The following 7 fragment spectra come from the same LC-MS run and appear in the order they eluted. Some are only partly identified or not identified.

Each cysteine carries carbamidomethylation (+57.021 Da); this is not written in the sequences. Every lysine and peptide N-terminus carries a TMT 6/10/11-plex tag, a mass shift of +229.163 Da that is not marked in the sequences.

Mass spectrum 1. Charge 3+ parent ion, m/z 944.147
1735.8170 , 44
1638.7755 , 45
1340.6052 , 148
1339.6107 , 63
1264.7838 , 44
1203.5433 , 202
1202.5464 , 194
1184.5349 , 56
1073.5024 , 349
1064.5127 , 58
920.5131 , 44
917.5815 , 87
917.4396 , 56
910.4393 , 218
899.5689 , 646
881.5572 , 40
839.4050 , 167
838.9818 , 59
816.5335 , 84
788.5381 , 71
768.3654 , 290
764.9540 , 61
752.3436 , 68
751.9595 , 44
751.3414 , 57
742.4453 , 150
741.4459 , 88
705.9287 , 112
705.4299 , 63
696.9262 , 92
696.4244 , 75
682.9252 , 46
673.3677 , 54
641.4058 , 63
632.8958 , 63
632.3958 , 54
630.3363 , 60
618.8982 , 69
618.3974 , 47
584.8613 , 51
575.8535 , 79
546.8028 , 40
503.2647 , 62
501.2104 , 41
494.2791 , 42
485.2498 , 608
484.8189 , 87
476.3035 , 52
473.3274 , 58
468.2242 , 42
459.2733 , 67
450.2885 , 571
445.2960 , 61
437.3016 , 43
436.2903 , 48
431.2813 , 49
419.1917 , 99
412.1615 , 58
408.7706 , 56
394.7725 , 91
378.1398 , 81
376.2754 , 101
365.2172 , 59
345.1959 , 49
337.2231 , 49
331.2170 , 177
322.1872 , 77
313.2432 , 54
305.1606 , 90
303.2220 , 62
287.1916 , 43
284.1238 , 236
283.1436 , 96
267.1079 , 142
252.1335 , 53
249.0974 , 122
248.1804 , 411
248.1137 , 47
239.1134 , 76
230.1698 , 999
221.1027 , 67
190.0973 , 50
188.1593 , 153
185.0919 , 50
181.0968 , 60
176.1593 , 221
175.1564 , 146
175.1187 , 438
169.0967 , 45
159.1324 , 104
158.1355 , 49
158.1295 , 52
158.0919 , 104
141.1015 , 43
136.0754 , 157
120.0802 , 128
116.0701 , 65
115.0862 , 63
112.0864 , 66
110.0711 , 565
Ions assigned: 110.0711 = imm(H) | 112.0864 = imm(R-NH3) | 120.0802 = imm(F) | 136.0754 = imm(Y) | 141.1015 = int AP-CO | 158.0919 = y1-NH3 | 169.0967 = int AP | 175.1187 = y1 | 230.1698 = whole tag | 239.1134 = int HE-CO | 249.0974 = int HE-H2O | 252.1335 = int PPG | 267.1079 = int HE | 284.1238 = int PAD | 303.2220 = a1 | 305.1606 = y2-NH3 | 322.1872 = y2 | 331.2170 = b1 | 365.2172 = int PPGL | 408.7706 = b3++ | 431.2813 = a2 | 450.2885 = b4-H3PO4++ | 459.2733 = b2 | 468.2242 = y3-NH3 | 485.2498 = y3 | 501.2104 = int HEYA | 575.8535 = b7-H3PO4++ | 630.3363 = int PPGLQH | 632.3958 = b8-H3PO4++ | 632.8958 = b8-H3PO4++ 13C | 696.4244 = b9-H3PO4++ | 696.9262 = b9-H3PO4++ 13C | 751.3414 = y6-NH3 | 752.3436 = y6-NH3 13C | 764.9540 = b10-H3PO4++ | 768.3654 = y6 | 788.5381 = a3 | 816.5335 = b3 | 839.4050 = y7 | 899.5689 = b4-H3PO4 | 910.4393 = y8 | 1073.5024 = y9 | 1184.5349 = y10-H2O | 1202.5464 = y10 | 1203.5433 = y10 13C | 1339.6107 = y11 | 1340.6052 = y11 13C
Best candidate: TQKT[Phospho]PPGLQHEYAAPADYFR selected as M+2
Conf.: 99%
Close rivals: -
Modified residues: phosphorylation on T4
Protein's organism: Homo sapiens

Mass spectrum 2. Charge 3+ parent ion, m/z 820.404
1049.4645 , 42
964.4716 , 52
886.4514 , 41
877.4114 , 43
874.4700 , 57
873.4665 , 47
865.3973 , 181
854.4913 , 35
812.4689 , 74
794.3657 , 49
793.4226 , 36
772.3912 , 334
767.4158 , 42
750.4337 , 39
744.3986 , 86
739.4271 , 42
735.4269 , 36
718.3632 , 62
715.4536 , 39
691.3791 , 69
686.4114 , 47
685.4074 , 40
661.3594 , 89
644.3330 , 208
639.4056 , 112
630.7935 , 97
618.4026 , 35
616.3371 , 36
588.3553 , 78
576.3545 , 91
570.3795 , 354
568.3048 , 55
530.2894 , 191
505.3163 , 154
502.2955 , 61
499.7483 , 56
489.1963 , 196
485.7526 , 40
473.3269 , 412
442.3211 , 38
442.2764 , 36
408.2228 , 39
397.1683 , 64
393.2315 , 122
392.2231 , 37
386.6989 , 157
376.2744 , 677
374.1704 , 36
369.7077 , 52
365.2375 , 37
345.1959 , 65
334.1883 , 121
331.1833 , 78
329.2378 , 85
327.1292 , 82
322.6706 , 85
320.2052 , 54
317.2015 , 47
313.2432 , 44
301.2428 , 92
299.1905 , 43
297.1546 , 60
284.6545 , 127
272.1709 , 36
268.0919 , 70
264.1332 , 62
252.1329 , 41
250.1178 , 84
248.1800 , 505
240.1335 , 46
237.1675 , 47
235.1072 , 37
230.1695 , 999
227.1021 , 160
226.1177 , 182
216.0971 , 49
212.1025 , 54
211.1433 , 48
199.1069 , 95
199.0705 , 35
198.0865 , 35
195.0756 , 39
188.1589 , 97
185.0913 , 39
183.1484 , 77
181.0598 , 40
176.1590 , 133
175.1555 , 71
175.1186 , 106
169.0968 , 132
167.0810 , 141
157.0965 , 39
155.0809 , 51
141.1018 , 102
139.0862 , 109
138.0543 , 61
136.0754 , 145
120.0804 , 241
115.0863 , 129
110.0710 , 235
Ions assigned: 110.0710 = imm(H) | 120.0804 = imm(F) | 136.0754 = imm(Y) | 230.1695 = whole tag | 237.1675 = y2++ | 320.2052 = y4-H3PO4++ | 322.6706 = b3++ | 365.2375 = a1 | 374.1704 = int PEF | 376.2744 = y1 | 386.6989 = b4++ | 393.2315 = b1 | 473.3269 = y2 | 489.1963 = int PEFD | 499.7483 = b6++ | 502.2955 = a2 | 530.2894 = b2 | 570.3795 = y3 | 616.3371 = a3 | 630.7935 = b8++ | 639.4056 = y4-H3PO4 | 644.3330 = b3 | 744.3986 = a4 | 772.3912 = b4 | 854.4913 = y6-H3PO4
Best candidate: YHNQPEFDVFSQS[Phospho]PPK selected as M+1
Conf.: 90%
Close rivals: -
Modified residues: phosphorylation on S13
Protein's organism: Homo sapiens

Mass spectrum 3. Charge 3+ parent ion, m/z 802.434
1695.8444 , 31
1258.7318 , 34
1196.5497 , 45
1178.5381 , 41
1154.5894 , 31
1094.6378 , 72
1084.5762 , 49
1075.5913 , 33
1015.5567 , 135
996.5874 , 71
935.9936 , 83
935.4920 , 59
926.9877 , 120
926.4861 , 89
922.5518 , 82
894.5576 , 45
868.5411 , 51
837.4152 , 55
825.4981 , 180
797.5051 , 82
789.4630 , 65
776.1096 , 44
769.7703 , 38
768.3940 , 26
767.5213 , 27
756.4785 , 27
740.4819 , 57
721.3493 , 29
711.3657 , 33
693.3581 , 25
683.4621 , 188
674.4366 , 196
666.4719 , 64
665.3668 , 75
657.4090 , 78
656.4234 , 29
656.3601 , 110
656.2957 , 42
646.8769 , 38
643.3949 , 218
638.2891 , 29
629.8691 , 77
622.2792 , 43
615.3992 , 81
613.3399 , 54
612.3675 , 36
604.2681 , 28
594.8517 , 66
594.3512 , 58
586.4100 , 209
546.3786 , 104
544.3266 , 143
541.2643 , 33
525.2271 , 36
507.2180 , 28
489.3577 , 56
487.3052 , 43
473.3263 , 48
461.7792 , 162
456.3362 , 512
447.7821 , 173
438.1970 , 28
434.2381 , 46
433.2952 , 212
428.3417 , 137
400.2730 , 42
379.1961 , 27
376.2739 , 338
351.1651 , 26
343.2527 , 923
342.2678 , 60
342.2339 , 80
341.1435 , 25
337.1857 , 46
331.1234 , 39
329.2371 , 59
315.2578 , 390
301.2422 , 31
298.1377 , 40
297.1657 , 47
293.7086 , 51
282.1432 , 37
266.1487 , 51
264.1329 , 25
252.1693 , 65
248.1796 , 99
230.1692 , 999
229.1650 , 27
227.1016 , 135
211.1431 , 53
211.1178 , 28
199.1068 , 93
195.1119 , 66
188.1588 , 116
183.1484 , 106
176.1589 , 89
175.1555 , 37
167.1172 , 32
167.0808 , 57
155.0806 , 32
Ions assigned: 230.1692 = whole tag | 315.2578 = a1 | 343.2527 = b1 | 376.2739 = y1 | 428.3417 = a2 | 433.2952 = y2 | 456.3362 = b2 | 546.3786 = y3 | 656.3601 = y10-H3PO4++ | 656.4234 = y4-H2O | 657.4090 = y4-NH3 | 666.4719 = b4 | 674.4366 = y4 | 767.5213 = b5 | 789.4630 = y5 | 1015.5567 = y7 | 1084.5762 = y8-H3PO4
Best candidate: LIPITGGNARS[Phospho]PEDQLGK selected as M+1
Conf.: 55%
Close rivals: LIPIT[Phospho]GGN[Deamidated]ARSPEDQLGK - 40%
Protein's organism: Homo sapiens

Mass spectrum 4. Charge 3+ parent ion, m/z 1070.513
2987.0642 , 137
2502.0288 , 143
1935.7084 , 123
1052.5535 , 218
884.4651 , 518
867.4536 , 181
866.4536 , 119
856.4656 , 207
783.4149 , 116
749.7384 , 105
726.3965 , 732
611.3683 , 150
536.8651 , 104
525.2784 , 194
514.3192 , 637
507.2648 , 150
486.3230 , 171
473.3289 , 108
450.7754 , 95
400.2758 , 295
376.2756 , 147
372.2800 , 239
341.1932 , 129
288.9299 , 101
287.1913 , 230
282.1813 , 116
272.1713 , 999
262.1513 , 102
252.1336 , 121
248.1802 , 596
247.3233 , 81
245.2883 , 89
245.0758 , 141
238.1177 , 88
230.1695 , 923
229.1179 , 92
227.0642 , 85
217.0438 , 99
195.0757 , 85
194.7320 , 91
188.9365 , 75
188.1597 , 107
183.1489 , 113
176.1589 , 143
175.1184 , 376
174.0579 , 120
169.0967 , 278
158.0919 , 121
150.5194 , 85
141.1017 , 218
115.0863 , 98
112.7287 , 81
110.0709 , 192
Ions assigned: 141.1017 = int PA-CO | 158.0919 = y1-NH3 | 169.0967 = int PA | 175.1184 = y1 | 230.1695 = whole tag | 272.1713 = y2 | 282.1813 = int PAL | 287.1913 = b1 | 341.1932 = y3-H3PO4 | 372.2800 = a2 | 400.2758 = b2 | 486.3230 = a3 | 514.3192 = b3 | 525.2784 = y5-H3PO4 | 611.3683 = b4 | 726.3965 = b5 | 783.4149 = b6 | 856.4656 = a7 | 866.4536 = b7-H2O | 884.4651 = b7 | 1052.5535 = b9
Best candidate: GLNPDGTPALS[Phospho]TLGGFS[Phospho]PASKPSS[Phospho]PR
Conf.: 25%
Close rivals: GLNPDGTPALSTLGGFS[Phospho]PAS[Phospho]KPSS[Phospho]PR - 15%; GLNPDGTPALST[Phospho]LGGFS[Phospho]PASKPSS[Phospho]PR - 15%; GLNPDGTPALS[Phospho]TLGGFSPAS[Phospho]KPSS[Phospho]PR - 10%

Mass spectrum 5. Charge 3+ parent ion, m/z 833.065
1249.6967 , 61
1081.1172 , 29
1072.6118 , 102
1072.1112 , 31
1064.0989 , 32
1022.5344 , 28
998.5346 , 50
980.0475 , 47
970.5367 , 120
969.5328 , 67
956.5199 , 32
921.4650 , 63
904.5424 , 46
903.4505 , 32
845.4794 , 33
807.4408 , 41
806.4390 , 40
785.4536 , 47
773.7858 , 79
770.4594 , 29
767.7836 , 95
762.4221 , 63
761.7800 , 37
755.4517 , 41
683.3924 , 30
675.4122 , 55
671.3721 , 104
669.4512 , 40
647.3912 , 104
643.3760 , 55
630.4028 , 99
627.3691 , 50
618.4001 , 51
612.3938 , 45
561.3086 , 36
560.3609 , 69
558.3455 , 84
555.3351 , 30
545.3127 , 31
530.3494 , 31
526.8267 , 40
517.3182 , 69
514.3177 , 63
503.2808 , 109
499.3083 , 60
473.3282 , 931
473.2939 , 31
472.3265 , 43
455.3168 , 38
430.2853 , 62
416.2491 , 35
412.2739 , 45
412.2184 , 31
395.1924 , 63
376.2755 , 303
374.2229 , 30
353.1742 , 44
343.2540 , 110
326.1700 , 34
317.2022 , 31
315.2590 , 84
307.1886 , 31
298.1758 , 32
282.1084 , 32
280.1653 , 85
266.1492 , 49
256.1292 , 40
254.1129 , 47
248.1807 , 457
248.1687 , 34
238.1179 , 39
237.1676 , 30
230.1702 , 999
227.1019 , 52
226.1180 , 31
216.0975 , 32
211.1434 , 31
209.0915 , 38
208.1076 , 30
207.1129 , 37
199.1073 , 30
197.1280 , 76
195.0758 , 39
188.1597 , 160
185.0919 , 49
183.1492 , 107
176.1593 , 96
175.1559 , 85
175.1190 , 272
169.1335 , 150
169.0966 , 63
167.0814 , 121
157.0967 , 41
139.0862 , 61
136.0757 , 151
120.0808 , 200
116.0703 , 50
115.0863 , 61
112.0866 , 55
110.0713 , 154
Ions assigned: 120.0808 = imm(F) | 136.0757 = imm(Y) | 230.1702 = whole tag | 237.1676 = y2++ | 238.1179 = int SPA-H2O | 256.1292 = int SPA | 326.1700 = int PLD | 376.2755 = y1 | 416.2491 = b1 | 455.3168 = y2-H2O | 473.3282 = y2 | 503.2808 = b2 | 560.3609 = y3 | 643.3760 = a4 | 647.3912 = y4 | 671.3721 = b4 | 762.4221 = y5 | 903.4505 = b6-H2O | 921.4650 = b6
Best candidate: WSPAYSFSSDS[Phospho]PLDSSPK selected as M+1
Conf.: 60%
Close rivals: WSPAYSFS[Phospho]SDSPLDSSPK selected as M+1 - 15%; WSPAYSFSS[Phospho]DSPLDSSPK selected as M+1 - 15%
Protein's organism: Homo sapiens

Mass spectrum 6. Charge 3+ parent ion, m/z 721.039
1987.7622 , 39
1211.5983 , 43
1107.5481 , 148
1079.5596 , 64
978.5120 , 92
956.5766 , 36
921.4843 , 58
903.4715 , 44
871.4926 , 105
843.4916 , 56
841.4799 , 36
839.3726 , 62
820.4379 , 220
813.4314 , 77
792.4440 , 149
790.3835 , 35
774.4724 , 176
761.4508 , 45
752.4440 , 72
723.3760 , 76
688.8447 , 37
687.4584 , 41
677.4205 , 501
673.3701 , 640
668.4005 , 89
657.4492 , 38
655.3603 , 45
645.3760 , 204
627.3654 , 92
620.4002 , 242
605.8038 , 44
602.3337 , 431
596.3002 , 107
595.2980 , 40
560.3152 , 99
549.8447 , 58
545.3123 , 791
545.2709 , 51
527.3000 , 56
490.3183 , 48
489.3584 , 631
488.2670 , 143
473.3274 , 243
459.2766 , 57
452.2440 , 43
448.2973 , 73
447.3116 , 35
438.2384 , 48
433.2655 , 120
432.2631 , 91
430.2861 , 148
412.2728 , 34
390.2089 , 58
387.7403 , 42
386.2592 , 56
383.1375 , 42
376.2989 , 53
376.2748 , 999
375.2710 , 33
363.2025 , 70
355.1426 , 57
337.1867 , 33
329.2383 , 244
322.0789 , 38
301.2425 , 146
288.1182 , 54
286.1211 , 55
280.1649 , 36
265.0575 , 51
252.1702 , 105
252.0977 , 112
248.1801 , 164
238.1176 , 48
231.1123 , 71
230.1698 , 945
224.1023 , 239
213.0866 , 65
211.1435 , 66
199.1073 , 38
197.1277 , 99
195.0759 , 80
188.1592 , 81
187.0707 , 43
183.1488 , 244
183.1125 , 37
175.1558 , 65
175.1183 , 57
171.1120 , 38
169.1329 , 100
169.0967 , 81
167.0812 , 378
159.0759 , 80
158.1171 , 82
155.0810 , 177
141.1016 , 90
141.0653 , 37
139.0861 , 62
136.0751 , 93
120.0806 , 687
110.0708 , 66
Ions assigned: 120.0806 = imm(F) | 155.0810 = int PG | 159.0759 = int GE-CO | 187.0707 = int GE | 230.1698 = whole tag | 286.1211 = int PGM | 301.2425 = a1 | 329.2383 = b1 | 376.2748 = y1 | 387.7403 = y5++ | 412.2728 = b2-H2O | 430.2861 = b2 | 489.3584 = y2 | 527.3000 = b3-H2O | 545.3123 = b3 | 602.3337 = b4 | 620.4002 = y3 | 645.3760 = a5 | 655.3603 = b5-H2O | 673.3701 = b5 | 677.4205 = y4 | 774.4724 = y5 | 792.4440 = a6 | 820.4379 = b6 | 843.4916 = y6-H2O | 903.4715 = b7-H3PO4 | 956.5766 = y7-H2O
Best candidate: VTN[Deamidated]GAFT[Phospho]GEISPGMIK
Conf.: 85%
Close rivals: -
Modified residues: deamidation on N3 and phosphorylation on T7
Protein's organism: Homo sapiens

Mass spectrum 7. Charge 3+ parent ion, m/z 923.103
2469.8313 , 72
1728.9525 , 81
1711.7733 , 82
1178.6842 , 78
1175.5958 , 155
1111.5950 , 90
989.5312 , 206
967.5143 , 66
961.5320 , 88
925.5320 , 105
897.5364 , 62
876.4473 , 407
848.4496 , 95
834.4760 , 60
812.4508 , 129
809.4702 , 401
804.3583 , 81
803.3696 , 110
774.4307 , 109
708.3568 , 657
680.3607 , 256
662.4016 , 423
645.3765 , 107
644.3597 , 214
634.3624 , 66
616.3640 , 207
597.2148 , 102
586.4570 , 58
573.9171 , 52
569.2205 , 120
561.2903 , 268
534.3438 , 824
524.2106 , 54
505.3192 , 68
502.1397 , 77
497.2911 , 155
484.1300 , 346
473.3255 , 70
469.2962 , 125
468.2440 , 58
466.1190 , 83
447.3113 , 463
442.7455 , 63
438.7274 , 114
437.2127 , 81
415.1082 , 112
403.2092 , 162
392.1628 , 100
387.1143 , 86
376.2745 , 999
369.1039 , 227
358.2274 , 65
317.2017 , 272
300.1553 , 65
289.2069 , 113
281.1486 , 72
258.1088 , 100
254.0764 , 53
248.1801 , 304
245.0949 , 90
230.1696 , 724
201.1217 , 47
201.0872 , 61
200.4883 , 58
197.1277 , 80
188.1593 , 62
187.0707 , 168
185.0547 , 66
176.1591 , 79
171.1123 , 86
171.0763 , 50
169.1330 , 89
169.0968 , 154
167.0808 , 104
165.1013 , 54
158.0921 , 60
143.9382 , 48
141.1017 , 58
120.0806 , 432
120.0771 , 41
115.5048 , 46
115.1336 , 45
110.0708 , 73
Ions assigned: 120.0806 = imm(F) | 141.1017 = int PA-CO | 169.0968 = int PA | 171.1123 = int LG | 187.0707 = int GE | 201.0872 = int EA | 230.1696 = whole tag | 245.0949 = int PM[Oxidation] | 258.1088 = int GEA | 289.2069 = a1 | 300.1553 = int LGE | 317.2017 = b1 | 376.2745 = y1 | 392.1628 = int PM[Oxidation]F | 447.3113 = y2 | 468.2440 = int PALGE | 497.2911 = b3-CH4SO | 534.3438 = y3 | 561.2903 = b3 | 644.3597 = b4-CH4SO | 645.3765 = y4-NH3 | 662.4016 = y4 | 680.3607 = a4 | 708.3568 = b4 | 809.4702 = y5 | 812.4508 = b6-CH4SO | 848.4496 = a6 | 876.4473 = b6 | 925.5320 = b7-CH4SO | 961.5320 = a7 | 989.5312 = b7 | 1111.5950 = b9-CH4SO | 1175.5958 = b9
Best candidate: SPM[Oxidation]FPALGEAS[Phospho]SDDDLFQSAK
Conf.: 55%
Close rivals: SPM[Oxidation]FPALGEASS[Phospho]DDDLFQSAK - 45%

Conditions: The sample originates from Homo sapiens. Experimental condition: strain: KKU-213; material: biliary tract cancer cells; extract: IMAC phosphopeptide enrichment. The proteins underwent trypsin digestion. The data come from Q Exactive.